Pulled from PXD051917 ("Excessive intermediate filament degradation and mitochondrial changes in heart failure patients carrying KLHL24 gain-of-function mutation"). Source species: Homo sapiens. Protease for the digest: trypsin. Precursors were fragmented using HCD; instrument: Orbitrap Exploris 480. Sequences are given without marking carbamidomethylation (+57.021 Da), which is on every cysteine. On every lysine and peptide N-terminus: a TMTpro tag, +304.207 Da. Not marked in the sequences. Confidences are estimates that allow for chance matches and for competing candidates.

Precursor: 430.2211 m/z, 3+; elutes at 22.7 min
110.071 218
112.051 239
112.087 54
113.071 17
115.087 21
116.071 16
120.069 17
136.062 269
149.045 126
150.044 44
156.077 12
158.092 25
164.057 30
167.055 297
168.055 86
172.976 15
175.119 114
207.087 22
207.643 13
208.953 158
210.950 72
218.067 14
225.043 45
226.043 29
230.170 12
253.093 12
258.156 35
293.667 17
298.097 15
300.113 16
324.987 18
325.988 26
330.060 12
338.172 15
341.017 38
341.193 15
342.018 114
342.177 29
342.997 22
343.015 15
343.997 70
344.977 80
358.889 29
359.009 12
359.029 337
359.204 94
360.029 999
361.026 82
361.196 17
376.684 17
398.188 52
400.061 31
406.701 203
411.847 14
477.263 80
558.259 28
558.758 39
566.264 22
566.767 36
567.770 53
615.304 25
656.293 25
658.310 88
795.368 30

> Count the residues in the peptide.
Length: 8 residues.

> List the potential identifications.
GDHCRPSR
Estimated confidence: very high, 99%

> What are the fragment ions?
175.119 [y_1] | 359.204 [y_3] | 258.156 [y_4^2] | 338.172 [y_5^2] | 406.701 [y_6^2] | 477.263 [b_2] | 158.092 [y_1-NH3] | 341.193 [y_3-H2O] | 342.177 [y_3-NH3] | 658.310 [y_5-NH3] | 795.368 [y_6-NH3] | 398.188 [y_6-NH3^2] | 110.071 [imm H] | 112.087 [imm R-NH3]

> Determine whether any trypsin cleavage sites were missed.
None present.

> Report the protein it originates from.
SAFB-like transcription modulator (SLTM, Q9NWH9), residues 565 to 572.

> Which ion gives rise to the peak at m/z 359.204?
m/z: 359.204 | Ion: y_3 | Description: the last 3 residues (PSR), charge 1+